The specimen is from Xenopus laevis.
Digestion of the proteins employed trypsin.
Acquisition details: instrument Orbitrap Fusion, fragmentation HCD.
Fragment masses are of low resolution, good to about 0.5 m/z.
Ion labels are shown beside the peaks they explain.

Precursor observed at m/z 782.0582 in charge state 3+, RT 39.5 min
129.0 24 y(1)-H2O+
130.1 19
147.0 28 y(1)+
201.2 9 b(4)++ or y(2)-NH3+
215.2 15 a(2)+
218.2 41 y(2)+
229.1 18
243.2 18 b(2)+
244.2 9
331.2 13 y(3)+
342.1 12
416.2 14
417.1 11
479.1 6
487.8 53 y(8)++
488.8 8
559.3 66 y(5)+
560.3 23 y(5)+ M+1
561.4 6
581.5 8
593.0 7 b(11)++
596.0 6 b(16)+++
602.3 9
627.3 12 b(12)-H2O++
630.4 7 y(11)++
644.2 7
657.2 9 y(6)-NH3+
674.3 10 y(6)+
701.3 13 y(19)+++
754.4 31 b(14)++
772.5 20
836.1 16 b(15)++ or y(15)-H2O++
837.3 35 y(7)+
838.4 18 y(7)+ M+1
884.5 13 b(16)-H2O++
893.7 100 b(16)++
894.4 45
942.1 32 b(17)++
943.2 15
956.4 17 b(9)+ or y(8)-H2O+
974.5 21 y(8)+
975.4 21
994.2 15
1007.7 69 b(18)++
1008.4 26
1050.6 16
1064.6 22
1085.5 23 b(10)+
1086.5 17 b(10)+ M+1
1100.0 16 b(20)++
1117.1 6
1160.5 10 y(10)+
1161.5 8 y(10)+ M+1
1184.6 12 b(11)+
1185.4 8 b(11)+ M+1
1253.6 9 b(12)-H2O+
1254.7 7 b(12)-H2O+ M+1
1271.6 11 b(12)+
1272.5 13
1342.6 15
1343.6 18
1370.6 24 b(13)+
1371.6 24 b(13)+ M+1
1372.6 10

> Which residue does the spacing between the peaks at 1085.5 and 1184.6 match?
The residue matching the gap of 99.1 is valine (V), residue mass 99.1.

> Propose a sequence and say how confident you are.
IETGVRQGDEVSVHYDPMIAK (0.99)

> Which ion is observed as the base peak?
That's b(16)++ at m/z 893.7, in other words the first 16 residues (IETGVRQGDEVSVHYD), charge 2+.

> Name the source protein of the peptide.
Methylcrotonoyl-CoA carboxylase subunit alpha, mitochondrial (mccc1.S, Q6GMB7), residues 410 to 430.

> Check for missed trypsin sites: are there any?
n = 1; after R6.

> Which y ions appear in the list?
y1, y2, y3, y5, y6, y7, y8, y10, y11 and y19.